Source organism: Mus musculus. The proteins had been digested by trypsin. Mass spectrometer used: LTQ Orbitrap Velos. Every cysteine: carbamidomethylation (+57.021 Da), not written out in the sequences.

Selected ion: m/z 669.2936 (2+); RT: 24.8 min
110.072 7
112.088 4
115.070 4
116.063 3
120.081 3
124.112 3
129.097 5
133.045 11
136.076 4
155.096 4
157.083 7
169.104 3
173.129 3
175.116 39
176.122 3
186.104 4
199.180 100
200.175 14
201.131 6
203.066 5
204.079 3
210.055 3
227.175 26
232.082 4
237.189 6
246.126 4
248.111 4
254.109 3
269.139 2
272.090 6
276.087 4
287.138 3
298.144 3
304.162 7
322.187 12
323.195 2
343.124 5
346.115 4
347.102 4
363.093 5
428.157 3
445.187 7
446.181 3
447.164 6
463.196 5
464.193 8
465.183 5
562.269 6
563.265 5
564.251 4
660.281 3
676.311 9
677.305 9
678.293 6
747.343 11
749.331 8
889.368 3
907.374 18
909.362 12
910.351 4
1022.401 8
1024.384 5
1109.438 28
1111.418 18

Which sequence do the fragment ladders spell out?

Since the precursor at m/z 669.2936 has charge 2+, its neutral mass is 1336.573 Da.

y series from the C-terminal end, starting value H2O + H+ (19.018):
y1 175.116: +156.098 = R
y2 304.162: +129.046 = E
y3 464.193: +160.031 = C(+57.02)
y4 563.265: +99.072 = V
y5 678.293: +115.028 = tentatively D
y6 749.331: +71.038 = A
y7 909.362: +160.031 = C(+57.02)
y8 1024.384: +115.022 = D
y9 1111.418: +87.034 = S
Gap between the last y ion and the whole peptide (MH+): 226.16 = tentatively L/I + L/I

That gives [226.16 Da]SDCA[115.028 Da]VCER; these steps do not settle the rest.

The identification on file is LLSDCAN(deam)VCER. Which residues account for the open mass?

The gap of 226.16 is LL, calculated 226.168.
The gap of 115.028 is N(deam), calculated 115.027.
Total: 1336.575 Da calculated, 1336.573 Da from the precursor.

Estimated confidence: 90%
Fragment annotation:
112.09  imm. R-NH3
175.12  y1
199.18  a2
203.07  SD internal
227.18  b2
287.14  y2-NH3
304.16  y2
347.10  DCA internal
446.18  y3-H2O
447.16  y3-NH3
464.19  y3
563.27  y4
660.28  p-H2O^2+
678.29  y5
749.33  y6
909.36  y7
1024.38  y8
1111.42  y9